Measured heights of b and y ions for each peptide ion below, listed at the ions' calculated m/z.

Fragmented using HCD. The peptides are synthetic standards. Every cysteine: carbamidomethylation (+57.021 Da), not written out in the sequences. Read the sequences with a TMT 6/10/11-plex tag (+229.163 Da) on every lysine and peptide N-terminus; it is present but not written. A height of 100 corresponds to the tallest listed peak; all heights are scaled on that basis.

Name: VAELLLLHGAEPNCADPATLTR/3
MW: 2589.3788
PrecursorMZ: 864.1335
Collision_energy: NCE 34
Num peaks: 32
175.119 9 y1
329.239 8 b1
389.251 2 y3
400.276 3 b2
490.298 2 y4
529.318 10 b3
559.860 15 b8 2+
588.371 39 b9 2+
608.293 8 y11 2+
623.890 27 b10 2+
642.402 19 b4
658.388 100 y6
688.411 48 b11 2+
736.937 2 b12 2+
755.486 47 b5
773.415 5 y7
805.373 17 y15 2+
844.452 6 y8
868.570 60 b6
873.974 2 b14 2+
909.493 3 b15 2+
967.006 22 b16 2+
981.655 39 b7
1004.483 3 y9
1131.581 2 y21 2+
1215.579 50 y11
1246.772 3 b10
1344.621 6 y12
1375.815 5 b11
1415.658 5 y13
1472.680 18 y14
1609.739 3 y15

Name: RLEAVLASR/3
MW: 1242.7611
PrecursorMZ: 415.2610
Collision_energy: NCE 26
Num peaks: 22
175.119 48 y1
193.639 17 b1 2+
223.640 9 y4 2+
250.181 4 b2 2+
262.151 12 y2
273.174 4 y5 2+
314.703 67 b3 2+
333.188 62 y3
350.221 23 b4 2+
399.755 33 b5 2+
446.272 100 y4
456.297 63 b6 2+
491.816 90 b7 2+
535.332 66 b8 2+
545.341 73 y5
616.378 48 y6
628.398 4 b3
699.435 4 b4
745.420 8 y7
798.503 13 b5
858.504 6 y8
911.588 4 b6

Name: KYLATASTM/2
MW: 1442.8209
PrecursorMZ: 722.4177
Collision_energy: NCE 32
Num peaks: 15
150.058 10 y1
251.106 20 y2
338.138 3 y3
467.810 39 b4 2+
518.334 81 b5 2+
553.852 93 b6 2+
587.428 11 b1
597.368 100 b7 2+
647.892 33 b8 2+
750.491 9 b2
863.576 18 b3
934.613 19 b4
1035.660 19 b5
1106.697 13 b6
1193.729 11 b7

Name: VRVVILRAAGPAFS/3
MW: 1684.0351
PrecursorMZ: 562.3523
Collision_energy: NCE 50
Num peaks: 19
106.050 78 y1
243.174 100 b2 2+
253.118 59 y2
292.708 15 b3 2+
329.239 67 b1
342.242 44 b4 2+
398.784 85 b5 2+
455.326 74 b6 2+
485.340 30 b2
533.377 67 b7 2+
568.895 19 b8 2+
584.408 7 b3
604.414 44 b9 2+
632.924 59 b10 2+
681.451 37 b11 2+
683.477 19 b4
796.561 26 b5
909.645 22 b6
1002.573 4 y10

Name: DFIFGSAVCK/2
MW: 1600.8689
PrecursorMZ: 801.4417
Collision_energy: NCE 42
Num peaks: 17
345.197 100 b1
376.276 20 y1
492.266 78 b2
536.306 32 y2
605.350 35 b3
635.375 11 y3
706.412 7 y4
752.418 12 b4
793.444 6 y5
809.440 10 b5
850.465 12 y6
896.472 13 b6
967.509 8 b7
997.534 10 y7
1066.577 3 b8
1110.618 2 y8
1257.686 1 y9

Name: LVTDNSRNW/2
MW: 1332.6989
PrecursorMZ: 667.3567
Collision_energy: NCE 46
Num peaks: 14
205.097 7 y1
319.140 8 y2
343.254 100 b1
442.323 58 b2
475.241 7 y3
508.290 7 b7 2+
543.370 23 b3
562.273 8 y4
658.397 91 b4
676.316 43 y5
772.440 25 b5
791.343 4 y6
859.472 15 b6
892.391 5 y7

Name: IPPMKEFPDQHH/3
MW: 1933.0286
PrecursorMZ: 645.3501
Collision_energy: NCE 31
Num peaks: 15
156.077 100 y1
293.136 10 y2
343.254 74 b1
421.194 11 y3
513.333 8 b5 2+
577.854 13 b6 2+
633.274 6 y5
651.388 25 b7 2+
668.400 2 b4
747.872 3 y10 2+
757.428 55 b9 2+
780.342 2 y6
796.398 36 y11 2+
821.457 46 b10 2+
889.987 36 b11 2+

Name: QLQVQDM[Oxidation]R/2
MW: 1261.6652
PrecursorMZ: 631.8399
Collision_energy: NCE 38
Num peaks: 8
175.119 48 y1
322.154 100 y2
358.229 92 b1
471.313 44 b2
599.371 80 b3
698.440 36 b4
826.498 16 b5
941.525 92 b6

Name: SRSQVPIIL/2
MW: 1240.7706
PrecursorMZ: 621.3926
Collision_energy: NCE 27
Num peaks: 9
132.102 1 y1
245.186 12 y2
394.235 7 b5 2+
442.761 8 b6 2+
455.323 8 y4
499.303 43 b7 2+
555.845 100 b8 2+
787.462 9 b5
997.599 8 b7